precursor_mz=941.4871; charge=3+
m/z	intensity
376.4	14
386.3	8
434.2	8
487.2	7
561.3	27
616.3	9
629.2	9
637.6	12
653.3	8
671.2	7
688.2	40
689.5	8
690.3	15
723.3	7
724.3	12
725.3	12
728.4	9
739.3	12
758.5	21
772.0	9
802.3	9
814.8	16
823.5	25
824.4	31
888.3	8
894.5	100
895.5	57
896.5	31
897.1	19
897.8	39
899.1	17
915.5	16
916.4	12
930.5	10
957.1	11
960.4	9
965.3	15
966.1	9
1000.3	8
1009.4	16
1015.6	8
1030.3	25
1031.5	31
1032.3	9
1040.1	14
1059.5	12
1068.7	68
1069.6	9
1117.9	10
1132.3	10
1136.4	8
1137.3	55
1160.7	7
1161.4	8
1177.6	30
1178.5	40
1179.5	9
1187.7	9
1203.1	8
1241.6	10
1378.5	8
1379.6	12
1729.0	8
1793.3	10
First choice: NSSYVHGGLDSNGK[+229.1629]PADAVYGQK[+229.1629]
P(correct): 0.99
Chemical formula: C117[13C]8H194N32[15N]2O40; Calculated monoisotopic mass: 2821.4401 Da; Precursor mass error: -0.2 ppm; Bonds covered: 14 of 22; Source protein: Ras GTPase-activating protein-binding protein 1 (G3BP1, Q13283); Species: Homo sapiens
Fragment ions: 894.5 = y(6); 895.5 = y(6) iso1; 688.2 = b(6); 1177.6 = y(9); 561.3 = y(3); 823.5 = y(5) or b(14)++; 1030.3 = b(10); 897.1 = y(13)++; 915.5 = b(9); 1009.4 = y(7); 965.3 = b(17)++; 376.4 = y(1); 1040.1 = y(16)++; 916.4 = b(9) iso1; 724.3 = y(4); 802.3 = b(8); 616.3 = b(12)++; 1000.3 = b(18)++; 434.2 = b(4)-H2O; 1136.4 = y(18)++; 671.2 = b(6)-NH3; 487.2 = y(2)-NH3

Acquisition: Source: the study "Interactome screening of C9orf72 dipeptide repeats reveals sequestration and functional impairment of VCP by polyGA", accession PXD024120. The biological material was derived from Homo sapiens. Experimental condition: strain: HEK293T; material: cells; extract: streptavidin pull-down of biotinylated proteins; mixed conditions: BioID2 alone, BioID2-polyGP, -polyGA, -polyPA, -polyGR, -polyPR, pools. Protease used: trypsin. Measured on Orbitrap Fusion Lumos (CID). Fragment m/z values are accurate only to about 0.5.